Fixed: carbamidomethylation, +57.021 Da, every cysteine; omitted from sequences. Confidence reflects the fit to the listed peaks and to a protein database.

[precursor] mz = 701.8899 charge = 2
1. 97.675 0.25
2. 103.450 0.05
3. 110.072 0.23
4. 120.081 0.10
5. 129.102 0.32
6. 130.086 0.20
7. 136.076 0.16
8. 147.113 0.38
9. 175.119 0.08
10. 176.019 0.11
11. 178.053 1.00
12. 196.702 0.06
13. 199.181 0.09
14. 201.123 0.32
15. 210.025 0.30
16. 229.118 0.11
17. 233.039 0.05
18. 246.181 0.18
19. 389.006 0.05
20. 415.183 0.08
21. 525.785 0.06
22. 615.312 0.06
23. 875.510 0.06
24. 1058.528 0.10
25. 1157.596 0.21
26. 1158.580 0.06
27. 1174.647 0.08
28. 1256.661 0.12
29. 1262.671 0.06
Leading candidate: DLGELPRNYVVK
Posterior probability: 99%
PTMs: none
Formula: C63H103N17O19
Monoisotopic mass: 1401.7616 Da
Matched intensity: 46%
Precursor neutral mass: 1401.765 Da
Order not shown by the fragments: D1-L2, G3-E4, P6-Y9
Marked peaks:
147.113,y1
246.181,y2
875.510,y7
229.118,b2
415.183,b4
1058.528,b9
1157.596,b10
1256.661,b11
129.102,y1-18
130.086,y1-17
201.123,a2
136.076,Y immonium

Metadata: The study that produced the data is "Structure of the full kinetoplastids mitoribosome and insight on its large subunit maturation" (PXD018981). Species listed for the study: Leishmania tarentolae and Trypanosoma cruzi cruzi. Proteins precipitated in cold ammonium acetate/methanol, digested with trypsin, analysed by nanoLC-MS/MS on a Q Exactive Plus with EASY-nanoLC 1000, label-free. Cleavage enzyme: trypsin. Fragmentation type: HCD.